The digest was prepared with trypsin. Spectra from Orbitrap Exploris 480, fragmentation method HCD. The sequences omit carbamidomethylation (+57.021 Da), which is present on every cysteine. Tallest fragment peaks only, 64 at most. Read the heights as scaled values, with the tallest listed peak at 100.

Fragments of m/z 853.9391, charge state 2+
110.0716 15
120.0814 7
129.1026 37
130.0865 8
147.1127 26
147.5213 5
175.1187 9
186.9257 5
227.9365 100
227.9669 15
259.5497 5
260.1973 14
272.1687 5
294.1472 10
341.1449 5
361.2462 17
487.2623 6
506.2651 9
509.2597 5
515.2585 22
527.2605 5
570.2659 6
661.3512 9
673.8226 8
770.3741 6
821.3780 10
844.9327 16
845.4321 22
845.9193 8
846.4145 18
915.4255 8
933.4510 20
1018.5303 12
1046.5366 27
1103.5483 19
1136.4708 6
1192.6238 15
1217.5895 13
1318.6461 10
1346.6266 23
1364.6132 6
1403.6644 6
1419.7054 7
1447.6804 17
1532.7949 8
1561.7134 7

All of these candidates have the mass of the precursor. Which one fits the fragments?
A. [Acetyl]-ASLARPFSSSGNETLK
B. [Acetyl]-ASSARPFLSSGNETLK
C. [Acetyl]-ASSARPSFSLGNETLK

C - [Acetyl]-ASSARPSFSLGNETLK. Number of matched b and y ions: 10 for A, 12 for B and 14 for C.

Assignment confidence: 99%
Fragment ions: 147.1127 = y1+; 260.1973 = y2+; 361.2462 = y3+; 661.3512 = y6+; 1192.6238 = y11+; 515.2585 = b5+; 846.4145 = b8+; 933.4510 = b9+; 1046.5366 = b10+; 1103.5483 = b11+; 1217.5895 = b12+; 1346.6266 = b13+; 673.8226 = b13++; 1447.6804 = b14+; 129.1026 = y1-H2O+; 130.0865 = y1-NH3+; 341.1449 = b4-H2O+; 915.4255 = b9-H2O+; 487.2623 = a5+; 1018.5303 = a10+; 1318.6461 = a13+; 844.9327 = parent-H2O++; 845.4321 = parent-NH3++; 120.0814 = Imm-F